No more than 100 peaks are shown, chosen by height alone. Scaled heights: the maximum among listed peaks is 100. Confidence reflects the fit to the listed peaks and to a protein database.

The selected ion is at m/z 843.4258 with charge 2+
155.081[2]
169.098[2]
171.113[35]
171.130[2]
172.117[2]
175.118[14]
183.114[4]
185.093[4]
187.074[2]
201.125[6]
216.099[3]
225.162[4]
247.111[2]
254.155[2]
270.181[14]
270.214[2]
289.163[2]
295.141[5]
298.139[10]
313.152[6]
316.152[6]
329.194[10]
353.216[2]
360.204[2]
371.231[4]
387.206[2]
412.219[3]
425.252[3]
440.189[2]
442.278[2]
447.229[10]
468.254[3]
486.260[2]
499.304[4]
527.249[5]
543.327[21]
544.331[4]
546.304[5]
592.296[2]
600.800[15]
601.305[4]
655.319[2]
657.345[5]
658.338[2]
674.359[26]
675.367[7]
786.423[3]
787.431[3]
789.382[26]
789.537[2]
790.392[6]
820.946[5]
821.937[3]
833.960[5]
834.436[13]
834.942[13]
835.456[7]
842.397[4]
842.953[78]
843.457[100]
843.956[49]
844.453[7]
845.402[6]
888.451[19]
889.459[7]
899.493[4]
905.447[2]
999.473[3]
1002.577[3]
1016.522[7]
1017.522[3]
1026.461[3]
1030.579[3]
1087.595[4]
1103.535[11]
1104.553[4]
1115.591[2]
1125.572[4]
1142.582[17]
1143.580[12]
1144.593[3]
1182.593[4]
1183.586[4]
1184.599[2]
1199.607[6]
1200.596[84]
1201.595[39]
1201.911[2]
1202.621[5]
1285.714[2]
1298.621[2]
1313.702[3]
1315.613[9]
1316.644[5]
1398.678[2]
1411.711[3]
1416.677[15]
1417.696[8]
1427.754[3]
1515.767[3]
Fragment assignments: 175.12 y1 +R, 289.16 y2 +N, 360.20 y3 +A, 447.23 y4 +S, 546.30 y5 +V, 674.36 y7 +GA, 789.38 y8 +D, 888.45 y9 +V, 1016.52 y10 +Q, 1103.54 y11 +S, 1200.60 y12 +P, 600.80 y12++, 1315.61 y13 +D, 1416.68 y14 +T, 1515.77 y15 +V, 171.11 b2 +AV, 270.18 b3 +V, 371.23 b4 +T, 486.26 b5 +D, 999.47 y10-NH3, 1182.59 y12-H2O, 592.30 y12-NH3++, 1298.62 y13-NH3, 1398.68 y14-H2O, 353.22 b4-H2O, 468.25 b5-H2O, 834.44 precursor-H2O++, 183.11 VT-H2O internal, 185.09 PS internal, 201.13 VT internal, 216.10 SQ internal, 295.14 PSQ-H2O internal, 298.14 VTD-H2O internal, 313.15 PSQ internal, 316.15 VTD internal, 412.22 PSQV internal, 527.25 PSQVD internal, 172.12 b2 iso1, 601.31 y12++ iso1, 675.37 y7 iso1, 790.39 y8 iso1, 834.94 precursor-H2O++ iso1, 889.46 y9 iso1, 1017.52 y10 iso1, 1183.59 y12-H2O iso1, 1184.60 y12-H2O iso2, 1201.60 y12 iso1
Top hit: AVVTDPSQVDGAVSANR
Estimated probability: 99%
Mods: none; Formula: C69H116N22O27; Explained intensity: 52%; Backbone bonds with an ion: 14 of 16; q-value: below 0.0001; Protein match: Flagella basal body P-ring formation protein FlgA (flgA, Q1LGX1); Organism: Cupriavidus metallidurans

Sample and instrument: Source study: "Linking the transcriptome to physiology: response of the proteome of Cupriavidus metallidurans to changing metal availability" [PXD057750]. Taxonomy: Cupriavidus metallidurans CH34. Recorded for this sample: medium: Tris-buffered mineral salt medium with sodium gluconate. Digested with trypsin. Precursors were fragmented using HCD; instrument: Orbitrap Exploris 480.